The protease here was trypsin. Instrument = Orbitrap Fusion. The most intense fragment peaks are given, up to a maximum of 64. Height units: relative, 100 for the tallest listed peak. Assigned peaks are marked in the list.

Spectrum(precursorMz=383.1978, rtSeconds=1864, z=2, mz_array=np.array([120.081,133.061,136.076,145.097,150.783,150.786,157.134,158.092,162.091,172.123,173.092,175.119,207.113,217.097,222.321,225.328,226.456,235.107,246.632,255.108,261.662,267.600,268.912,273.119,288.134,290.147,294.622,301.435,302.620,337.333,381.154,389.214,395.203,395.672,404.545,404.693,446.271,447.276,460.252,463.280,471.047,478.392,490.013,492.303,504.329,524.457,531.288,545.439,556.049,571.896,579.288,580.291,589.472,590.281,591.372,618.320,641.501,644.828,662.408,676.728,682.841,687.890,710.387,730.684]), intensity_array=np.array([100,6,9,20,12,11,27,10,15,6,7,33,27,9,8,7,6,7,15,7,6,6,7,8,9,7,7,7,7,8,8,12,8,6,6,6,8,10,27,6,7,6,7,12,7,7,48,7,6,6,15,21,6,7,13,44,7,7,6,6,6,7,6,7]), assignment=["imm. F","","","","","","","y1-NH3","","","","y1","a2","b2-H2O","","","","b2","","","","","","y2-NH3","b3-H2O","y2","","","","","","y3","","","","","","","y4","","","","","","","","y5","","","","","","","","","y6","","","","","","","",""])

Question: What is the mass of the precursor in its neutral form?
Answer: 764.381 Da, which is the difference m/z − 1.00728 multiplied by 2.

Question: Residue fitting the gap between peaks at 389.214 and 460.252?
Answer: Here the gap is 71.038, a match for alanine (A) with its residue mass of 71.037.

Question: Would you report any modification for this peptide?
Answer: Modifications to report: none.

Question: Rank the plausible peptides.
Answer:
* FSAAVDR [99%]

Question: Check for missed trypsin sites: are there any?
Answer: None.

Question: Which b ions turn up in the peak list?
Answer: b2.

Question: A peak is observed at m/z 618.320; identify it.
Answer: m/z 618.320 is y6: the last 6 residues (SAAVDR), charge 1+.

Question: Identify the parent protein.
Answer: D-3-phosphoglycerate dehydrogenase (CHLRE_07g344600v5, A0A2K3DKT2), residues 499 to 505.